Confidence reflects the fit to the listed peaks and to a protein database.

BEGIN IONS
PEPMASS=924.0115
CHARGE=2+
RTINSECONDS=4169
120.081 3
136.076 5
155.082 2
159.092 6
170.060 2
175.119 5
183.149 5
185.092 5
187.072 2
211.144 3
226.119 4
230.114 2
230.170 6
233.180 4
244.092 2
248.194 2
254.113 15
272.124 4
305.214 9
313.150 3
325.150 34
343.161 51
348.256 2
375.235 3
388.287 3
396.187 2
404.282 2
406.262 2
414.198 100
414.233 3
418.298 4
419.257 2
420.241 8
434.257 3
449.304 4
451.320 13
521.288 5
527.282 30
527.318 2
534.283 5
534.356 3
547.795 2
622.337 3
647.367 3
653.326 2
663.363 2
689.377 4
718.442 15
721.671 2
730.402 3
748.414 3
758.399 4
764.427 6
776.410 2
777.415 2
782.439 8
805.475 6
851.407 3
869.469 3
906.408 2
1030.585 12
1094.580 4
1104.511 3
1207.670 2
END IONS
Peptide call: [Acetyl]-AASAALILPQSPSM[Oxidation]K[TMTpro], 90%
Modified residues: acetylation on the N-terminus, oxidation on M14 and a TMTpro tag on K15
Formula: C75[13C]7H140N18[15N]2O25S
Matched intensity: 73%
Bond coverage: 10 of 14
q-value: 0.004
Protein match: COMM domain containing 10 (Commd10, Q68FS9)
Protein positions: 2-16
Species: Rattus norvegicus
Neutral mass: 1846.008 Da
Stretches of unproven order: A1-A2, P9-Q10, P12-M14
Interpreted peaks: 451.320 is y1 +K[TMTpro] | 782.439 is y4 +PSM[Oxidation] | 869.469 is y5 +S | 1094.580 is y7 +PQ | 547.795 is y7²⁺ | 1207.670 is y8 +L | 185.092 is b2 +[Acetyl]-AA | 272.124 is b3 +S | 343.161 is b4 +A | 414.198 is b5 +A | 527.282 is b6 +L | 534.356 is y2-CH4SO | 718.442 is y4-CH4SO | 764.427 is y4-H2O | 805.475 is y5-CH4SO | 1030.585 is y7-CH4SO | 254.113 is b3-H2O | 325.150 is b4-H2O | 396.187 is b5-H2O | 183.149 is internal LP-CO | 211.144 is internal LP | 226.119 is internal PQ | 230.114 is internal ASA | 313.150 is internal PQS | 305.214 is intact tag

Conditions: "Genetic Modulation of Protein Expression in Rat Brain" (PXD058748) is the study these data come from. Sample organism: Rattus norvegicus. Sample details: material: whole brain. Proteins were proteolysed with trypsin. Tandem mass spectra were obtained on Orbitrap Fusion by means of HCD fragmentation.